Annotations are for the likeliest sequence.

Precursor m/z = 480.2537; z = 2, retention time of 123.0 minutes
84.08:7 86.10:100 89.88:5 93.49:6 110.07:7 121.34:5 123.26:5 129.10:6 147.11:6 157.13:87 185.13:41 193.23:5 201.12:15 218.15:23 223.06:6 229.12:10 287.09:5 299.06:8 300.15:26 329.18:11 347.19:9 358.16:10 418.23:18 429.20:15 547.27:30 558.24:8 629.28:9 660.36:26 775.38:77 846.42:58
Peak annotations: {"y1 +K": 147.11, "y2 +A": 218.15, "y3 +E": 347.19, "y4 +A": 418.23, "y5 +E": 547.27, "y6 +I": 660.36, "y7 +D": 775.38, "y8 +A": 846.42, "b2 +LA": 185.13, "b3 +D": 300.15, "y1-18": 129.10, "y2-17": 201.12, "y3-18": 329.18, "a2": 157.13, "int DI": 229.12, "int DIE": 358.16, "int ADIE": 429.20, "imm(K-17)": 84.08, "imm(L/I)": 86.10}
First choice: LADIEAEAK (99%)
Formula: C41H70N10O16
Calculated monoisotopic mass: 958.4971 Da
Mass error: -4.5 ppm
Intensity explained: 89%
Backbone bonds with an ion: 8 of 8
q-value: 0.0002
Protein: S-layer protein (slp, Q6M088)
Protein positions: 477-485
Precursor neutral mass: 958.493 Da

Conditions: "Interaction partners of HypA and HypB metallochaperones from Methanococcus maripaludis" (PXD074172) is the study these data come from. The sample originates from Methanococcus maripaludis. Recorded for this sample: material: Strep-Tactin affinity-purified protein complexes. Protease: trypsin. Instrument | Orbitrap Fusion Lumos.